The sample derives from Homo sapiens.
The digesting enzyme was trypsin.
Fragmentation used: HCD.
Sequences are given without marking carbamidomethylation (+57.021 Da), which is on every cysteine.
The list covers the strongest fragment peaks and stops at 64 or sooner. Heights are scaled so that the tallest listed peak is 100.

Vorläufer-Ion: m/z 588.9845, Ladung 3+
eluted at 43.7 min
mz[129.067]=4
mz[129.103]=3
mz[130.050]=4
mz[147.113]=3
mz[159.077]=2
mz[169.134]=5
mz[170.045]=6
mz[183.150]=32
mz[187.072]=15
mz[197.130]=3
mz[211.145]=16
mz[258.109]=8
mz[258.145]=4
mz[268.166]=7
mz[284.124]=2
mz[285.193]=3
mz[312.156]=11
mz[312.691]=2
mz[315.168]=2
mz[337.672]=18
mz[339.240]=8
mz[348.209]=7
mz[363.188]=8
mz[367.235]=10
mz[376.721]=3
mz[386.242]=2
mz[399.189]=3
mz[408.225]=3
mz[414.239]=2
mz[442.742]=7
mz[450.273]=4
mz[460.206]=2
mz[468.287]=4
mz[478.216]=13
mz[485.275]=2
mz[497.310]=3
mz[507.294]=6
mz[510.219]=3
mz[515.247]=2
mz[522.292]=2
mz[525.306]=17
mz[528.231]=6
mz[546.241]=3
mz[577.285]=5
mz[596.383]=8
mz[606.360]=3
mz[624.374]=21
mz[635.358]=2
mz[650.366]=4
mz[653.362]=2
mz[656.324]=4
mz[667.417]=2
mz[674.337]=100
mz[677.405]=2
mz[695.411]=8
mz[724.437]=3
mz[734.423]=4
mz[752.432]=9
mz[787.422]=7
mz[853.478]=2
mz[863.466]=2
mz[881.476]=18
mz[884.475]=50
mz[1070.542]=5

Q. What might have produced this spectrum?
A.
#1 PLGVTGVAGEPLPVDSEK 99%

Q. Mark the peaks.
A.
* 129.07 = internal-AG
* 129.10 = y1-H2O
* 147.11 = y1
* 159.08 = internal-TG
* 169.13 = internal-PV-CO
* 183.15 = a2
* 187.07 = internal-GE
* 197.13 = internal-PV
* 211.15 = b2
* 258.11 = internal-AGE
* 258.15 = y2-H2O
* 268.17 = b3
* 284.12 = internal-GEP
* 312.16 = internal-PVD
* 315.17 = internal-GVTG
* 337.67 = y6++
* 339.24 = a4
* 363.19 = y3
* 367.24 = b4
* 399.19 = internal-PVDS
* 442.74 = y8++
* 450.27 = b5-H2O
* 460.21 = y4-H2O
* 468.29 = b5
* 478.22 = y4
* 497.31 = a6
* 507.29 = b6-H2O
* 522.29 = internal-PLPVD
* 525.31 = b6
* 528.23 = internal-PVDSE
* 577.29 = y5
* 596.38 = a7
* 606.36 = b7-H2O
* 624.37 = b7
* 656.32 = y6-H2O
* 667.42 = a8
* 674.34 = y6
* 677.41 = b8-H2O
* 695.41 = b8
* 724.44 = a9
* 734.42 = b9-H2O
* 752.43 = b9
* 787.42 = y7
* 853.48 = a10
* 863.47 = b10-H2O
* 881.48 = b10
* 884.48 = y8
* 1070.54 = y10